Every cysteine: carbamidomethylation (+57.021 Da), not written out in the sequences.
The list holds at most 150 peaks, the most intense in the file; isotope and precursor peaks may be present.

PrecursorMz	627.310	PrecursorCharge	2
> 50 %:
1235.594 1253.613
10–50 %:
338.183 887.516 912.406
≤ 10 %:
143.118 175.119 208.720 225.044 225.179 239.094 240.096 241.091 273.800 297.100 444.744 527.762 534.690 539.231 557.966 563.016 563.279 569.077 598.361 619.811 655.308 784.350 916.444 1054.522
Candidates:
* QAK[+14.0157]QESTEYR - strong, 90%
Molecular formula: C52H84N16O20; Bonds covered: 7 of 9; Taxon: Homo sapiens; Measured neutral mass: 1252.605 Da
Explained peaks: 175.12 (y1 +R); 338.18 (y2 +Y); 655.31 (y5 +STE); 784.35 (y6 +E); 912.41 (y7 +Q); 1054.52 (y8 +K[+14.0157]); 527.76 (y8²⁺); 563.28 (y9²⁺ +A); 916.44 (b8); 1253.61 (prec)

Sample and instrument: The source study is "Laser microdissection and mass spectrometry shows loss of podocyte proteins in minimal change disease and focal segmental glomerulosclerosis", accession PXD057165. The sample comes from Homo sapiens. Conditions of this sample: material: kidney glomeruli (laser-microdissected, FFPE biopsy); clinical group: primary focal segmental glomerulosclerosis. Enzymatic digestion was performed using trypsin. MS instrument: Q Exactive.